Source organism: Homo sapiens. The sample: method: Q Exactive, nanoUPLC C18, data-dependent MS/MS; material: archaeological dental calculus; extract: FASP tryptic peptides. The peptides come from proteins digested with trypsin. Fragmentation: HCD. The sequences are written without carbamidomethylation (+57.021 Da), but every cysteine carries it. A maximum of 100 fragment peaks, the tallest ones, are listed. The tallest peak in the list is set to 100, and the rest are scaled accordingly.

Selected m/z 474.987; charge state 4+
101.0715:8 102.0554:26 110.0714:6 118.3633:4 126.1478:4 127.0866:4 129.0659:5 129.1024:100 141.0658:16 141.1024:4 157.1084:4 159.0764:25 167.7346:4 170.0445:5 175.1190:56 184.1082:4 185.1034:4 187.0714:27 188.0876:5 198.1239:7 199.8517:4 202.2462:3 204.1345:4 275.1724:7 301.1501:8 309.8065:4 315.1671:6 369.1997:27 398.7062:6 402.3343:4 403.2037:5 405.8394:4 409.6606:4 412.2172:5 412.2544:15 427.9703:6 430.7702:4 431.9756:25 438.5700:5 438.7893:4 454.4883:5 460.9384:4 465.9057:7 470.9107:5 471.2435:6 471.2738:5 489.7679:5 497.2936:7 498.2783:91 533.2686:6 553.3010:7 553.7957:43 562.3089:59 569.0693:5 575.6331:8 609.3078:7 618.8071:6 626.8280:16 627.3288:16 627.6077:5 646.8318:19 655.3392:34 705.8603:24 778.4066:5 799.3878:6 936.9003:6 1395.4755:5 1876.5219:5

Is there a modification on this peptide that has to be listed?
No modifications to list.

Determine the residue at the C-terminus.
R, arginine.

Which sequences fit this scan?
1) GDKGETGEQGDRGIKGHR (99%)

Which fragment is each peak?
101.0715 = Imm-Q, 102.0554 = Imm-E, 110.0714 = Imm-H, 141.0658 = internal-TG-H2O, 157.1084 = y1-H2O, 159.0764 = internal-TG, 175.1190 = y1, 185.1034 = y3++, 187.0714 = internal-GE, 204.1345 = y5+++, 275.1724 = y7+++, 301.1501 = b3, 315.1671 = internal-KGE, 369.1997 = y3, 412.2544 = y7++, 431.9756 = y16++++, 470.9107 = y13+++, 471.2435 = y13+++ 13C, 489.7679 = y9-NH3++, 497.2936 = y4, 498.2783 = y9++, 553.3010 = y10-H2O++, 553.7957 = y10-NH3++, 562.3089 = y10++, 575.6331 = y16+++, 626.8280 = y11++, 627.3288 = y11++ 13C, 646.8318 = y12-NH3++, 655.3392 = y12++, 705.8603 = y13++